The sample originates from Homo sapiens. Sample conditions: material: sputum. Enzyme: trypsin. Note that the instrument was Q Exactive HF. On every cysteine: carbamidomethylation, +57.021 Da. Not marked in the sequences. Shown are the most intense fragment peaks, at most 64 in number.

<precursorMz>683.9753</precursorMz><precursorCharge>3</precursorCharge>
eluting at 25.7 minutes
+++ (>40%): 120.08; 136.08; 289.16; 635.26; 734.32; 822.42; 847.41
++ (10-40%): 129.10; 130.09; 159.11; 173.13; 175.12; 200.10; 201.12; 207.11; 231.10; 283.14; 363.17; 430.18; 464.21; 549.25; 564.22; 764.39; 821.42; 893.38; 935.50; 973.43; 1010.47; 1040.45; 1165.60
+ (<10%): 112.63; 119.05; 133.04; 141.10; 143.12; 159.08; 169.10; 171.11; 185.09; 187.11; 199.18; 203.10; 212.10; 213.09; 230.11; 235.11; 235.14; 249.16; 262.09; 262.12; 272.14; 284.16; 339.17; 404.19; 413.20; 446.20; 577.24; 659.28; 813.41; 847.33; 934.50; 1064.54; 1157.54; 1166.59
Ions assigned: 136.08 -> Y immonium | 734.32 -> y6+ | 120.08 -> F immonium | 289.16 -> y2+ | 635.26 -> y5+ | 847.41 -> y7+ | 564.22 -> y4+ | 175.12 -> y1+ | 1010.47 -> y8+ | 207.11 -> a2+ | 283.14 -> int(PAN) | 430.18 -> int(PANM[Oxidation]) | 363.17 -> b3+ | 893.38 -> b8+ | 200.10 -> int(AQ) | 464.21 -> b4+ | 1040.45 -> b9+ | 1157.54 -> y9+ | 133.04 -> C(cam) immonium | 272.14 -> y2-NH3+ | 577.24 -> int(PANM[Oxidation]F) | 143.12 -> int(VA-CO) | 235.11 -> b2+ | 230.11 -> int(QT) | 262.09 -> int(NM[Oxidation]) | 171.11 -> int(VA) | 446.20 -> b4-H2O+ | 212.10 -> int(QT-H2O) | 404.19 -> y3+ | 141.10 -> int(PA-CO) | 169.10 -> int(PA)
Peptide matches: {"YAQTPANM[Oxidation]FYIVACDNR": 0.99}
Modifications: oxidation on M8
Chemical formula: C89H132N24O28S2
Monoisotopic mass: 2048.9084 Da
Explained intensity: 66%
Cleavages seen: 12 of 16
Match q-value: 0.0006
Measured neutral mass: 2048.904 Da
Order not fixed by the main ion series: Y1-A2, P5-M8